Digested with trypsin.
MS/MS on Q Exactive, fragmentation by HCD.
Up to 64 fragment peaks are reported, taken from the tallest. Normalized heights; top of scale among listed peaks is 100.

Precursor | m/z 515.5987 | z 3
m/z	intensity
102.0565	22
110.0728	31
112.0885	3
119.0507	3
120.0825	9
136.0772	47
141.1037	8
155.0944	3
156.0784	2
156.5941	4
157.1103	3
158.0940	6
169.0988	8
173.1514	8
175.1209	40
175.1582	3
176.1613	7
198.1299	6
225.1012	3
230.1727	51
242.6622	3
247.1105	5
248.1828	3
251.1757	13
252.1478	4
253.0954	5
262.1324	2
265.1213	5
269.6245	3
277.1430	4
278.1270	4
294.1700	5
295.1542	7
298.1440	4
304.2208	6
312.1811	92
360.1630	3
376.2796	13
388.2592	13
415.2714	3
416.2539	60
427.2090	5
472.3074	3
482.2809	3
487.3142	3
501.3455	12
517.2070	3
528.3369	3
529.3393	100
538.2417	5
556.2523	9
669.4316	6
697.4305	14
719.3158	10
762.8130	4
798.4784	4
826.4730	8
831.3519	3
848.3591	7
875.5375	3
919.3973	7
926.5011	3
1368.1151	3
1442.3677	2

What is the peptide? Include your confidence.
[TMT6plex]-WLPAEYEDHR
Estimated confidence: very strong
Other contenders: -

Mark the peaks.
529.3393 -> b2, 312.1811 -> y2, 416.2539 -> b1, 230.1727 -> whole tag, 136.0772 -> imm. Y, 175.1209 -> y1, 110.0728 -> imm. H, 102.0565 -> imm. E, 697.4305 -> b4, 388.2592 -> a1, 501.3455 -> a2, 719.3158 -> y5, 556.2523 -> y4, 169.0988 -> internal PA, 141.1037 -> internal PA-CO, 826.4730 -> b5, 848.3591 -> y6, 919.3973 -> y7, 295.1542 -> y2-NH3, 158.0940 -> y1-NH3, 669.4316 -> a4, 294.1700 -> y2-H2O, 253.0954 -> internal DH, 427.2090 -> y3, 538.2417 -> y4-H2O, 156.5941 -> y2++, 798.4784 -> a5, 298.1440 -> internal PAE, 157.1103 -> y1-H2O, 269.6245 -> y4-H2O++, 112.0885 -> imm. R-NH3, 225.1012 -> internal DH-CO, 360.1630 -> y5++